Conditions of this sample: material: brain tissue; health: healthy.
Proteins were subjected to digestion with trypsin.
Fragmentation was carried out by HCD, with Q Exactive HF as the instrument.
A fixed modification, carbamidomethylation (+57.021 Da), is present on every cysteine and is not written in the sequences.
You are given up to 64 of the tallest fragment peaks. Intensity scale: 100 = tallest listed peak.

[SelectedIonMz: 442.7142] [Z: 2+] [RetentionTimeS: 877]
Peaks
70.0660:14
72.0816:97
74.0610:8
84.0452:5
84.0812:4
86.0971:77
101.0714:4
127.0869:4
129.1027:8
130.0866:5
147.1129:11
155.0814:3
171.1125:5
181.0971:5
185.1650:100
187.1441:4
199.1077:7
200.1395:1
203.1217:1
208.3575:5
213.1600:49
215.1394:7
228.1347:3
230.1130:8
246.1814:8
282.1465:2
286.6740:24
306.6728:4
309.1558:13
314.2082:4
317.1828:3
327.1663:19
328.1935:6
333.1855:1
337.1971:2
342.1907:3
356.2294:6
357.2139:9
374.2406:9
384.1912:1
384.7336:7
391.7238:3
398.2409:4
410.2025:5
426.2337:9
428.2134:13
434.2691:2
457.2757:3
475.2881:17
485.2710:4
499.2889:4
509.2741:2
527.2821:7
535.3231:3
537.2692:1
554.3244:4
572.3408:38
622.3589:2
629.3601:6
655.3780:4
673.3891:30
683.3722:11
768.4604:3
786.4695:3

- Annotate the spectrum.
  - y1 +K, 147.1129
- b2 +LG, 171.1125
- b4 +QE, 428.2134
- y1-H2O, 129.1027
- y1-NH3, 130.0866
- b3-NH3, 282.1465
- b4-H2O, 410.2025
- immonium E-H2O, 84.0452
- immonium K-NH3, 84.0812
- immonium L/I, 86.0971
- immonium Q, 101.0714

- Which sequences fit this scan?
  LGQEM[Oxidation]YK
Confidence: 0.90

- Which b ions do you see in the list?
  b2 and b4.

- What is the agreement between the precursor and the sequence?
  m/z (calc) = 442.7128; error = +3.3 ppm.